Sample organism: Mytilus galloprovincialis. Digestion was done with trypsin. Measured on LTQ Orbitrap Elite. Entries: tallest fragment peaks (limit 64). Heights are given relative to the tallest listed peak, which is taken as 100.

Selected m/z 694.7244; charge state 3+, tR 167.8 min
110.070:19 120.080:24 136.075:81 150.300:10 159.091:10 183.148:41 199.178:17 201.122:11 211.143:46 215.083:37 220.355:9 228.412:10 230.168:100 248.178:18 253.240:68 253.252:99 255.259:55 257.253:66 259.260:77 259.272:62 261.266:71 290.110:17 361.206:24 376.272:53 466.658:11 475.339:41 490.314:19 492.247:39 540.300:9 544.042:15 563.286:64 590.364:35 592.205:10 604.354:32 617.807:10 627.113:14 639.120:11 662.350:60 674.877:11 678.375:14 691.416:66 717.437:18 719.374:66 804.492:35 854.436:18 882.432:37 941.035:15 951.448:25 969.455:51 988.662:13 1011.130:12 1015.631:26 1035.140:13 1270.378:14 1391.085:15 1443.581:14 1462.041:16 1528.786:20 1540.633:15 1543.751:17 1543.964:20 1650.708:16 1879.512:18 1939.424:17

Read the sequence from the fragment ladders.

Precursor at m/z 694.7244 and 3+, hence neutral mass 2081.151 Da.

Here is the y series, read from the C-terminus and starting from water plus a proton (19.018):
y1 376.272: +357.254 = K(+229.16)
y2 475.339: +99.067 = V
y3 590.364: +115.025 = D
y4 691.416: +101.052 = T
y5 804.492: +113.076 = L/I
From the last y ion to the whole peptide (MH+): 1277.67 = residues left unassigned

Series: b; read from: N-terminus; start: a proton (1.007):
b1 361.206: +360.199 = M with the terminal +229.16
b2 492.247: +131.041 = M
b3 563.286: +71.039 = A
b4 662.350: +99.064 = V
b5 719.374: +57.024 = G
b6 882.432: +163.058 = Y
b7 969.455: +87.023 = S

b 969.455 plus y 804.492 differs from the neutral mass plus two protons by 309.22 = residues left unassigned

Together the steps give (+229.16)-MMAVGYS{309.22}LTDVK(+229.16), with each open stretch written as its mass. Read L as L or I.

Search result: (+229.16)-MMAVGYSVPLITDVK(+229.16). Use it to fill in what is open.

309.22: VPL, 309.205 by calculation
Peptide mass: 2081.167 Da (calculated).

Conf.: 0.99
Ions assigned: immonium Y 136.075, whole tag 230.168, b1 361.206, y1 376.272, y2 475.339, b2 492.247, int PLITD 540.300, b3 563.286, y3 590.364, b4 662.350, y4 691.416, b5 719.374, y5 804.492, a6 854.436, b6 882.432, b7-18 951.448, b7 969.455